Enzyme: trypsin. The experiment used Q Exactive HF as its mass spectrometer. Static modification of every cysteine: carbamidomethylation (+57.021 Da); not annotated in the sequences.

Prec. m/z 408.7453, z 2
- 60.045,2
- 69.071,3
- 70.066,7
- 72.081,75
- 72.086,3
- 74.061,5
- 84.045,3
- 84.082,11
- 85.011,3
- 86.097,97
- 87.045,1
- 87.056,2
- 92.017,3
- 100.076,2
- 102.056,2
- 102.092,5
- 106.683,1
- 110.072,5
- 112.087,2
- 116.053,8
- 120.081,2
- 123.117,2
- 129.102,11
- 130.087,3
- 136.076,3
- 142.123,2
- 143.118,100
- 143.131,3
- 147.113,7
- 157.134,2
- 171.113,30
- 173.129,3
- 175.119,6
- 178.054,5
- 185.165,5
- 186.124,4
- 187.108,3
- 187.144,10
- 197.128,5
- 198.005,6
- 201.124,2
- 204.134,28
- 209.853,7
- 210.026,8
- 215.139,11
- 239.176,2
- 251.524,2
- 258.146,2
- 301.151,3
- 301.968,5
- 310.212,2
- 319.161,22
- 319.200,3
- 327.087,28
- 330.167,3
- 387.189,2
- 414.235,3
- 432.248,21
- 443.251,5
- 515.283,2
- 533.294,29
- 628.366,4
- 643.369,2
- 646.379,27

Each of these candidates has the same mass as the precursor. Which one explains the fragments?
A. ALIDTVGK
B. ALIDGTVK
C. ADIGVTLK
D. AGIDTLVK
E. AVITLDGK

Choose E, AVITLDGK. Matched b and y ions stand at 2 for A, 1 for B, 1 for C, 1 for D and 7 for E.

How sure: 0.99
Identified fragments: imm(V) = 72.08, imm(T) = 74.06, imm(K-NH3) = 84.08, imm(L/I) = 86.10, y1-H2O = 129.10, y1-NH3 = 130.09, a2 = 143.12, y1 = 147.11, b2 = 171.11, y2-H2O = 186.12, y2-NH3 = 187.11, int(IT-CO) = 187.14, int(IT-H2O) = 197.13, y2 = 204.13, int(IT) = 215.14, y5-H2O++ = 258.15, y3-H2O = 301.15, y3 = 319.16, int(TLD) = 330.17, int(TLDG) = 387.19, y4-H2O = 414.24, y4 = 432.25, int(ITLD) = 443.25, y5-H2O = 515.28, y5 = 533.29, y6-H2O = 628.37, y6 = 646.38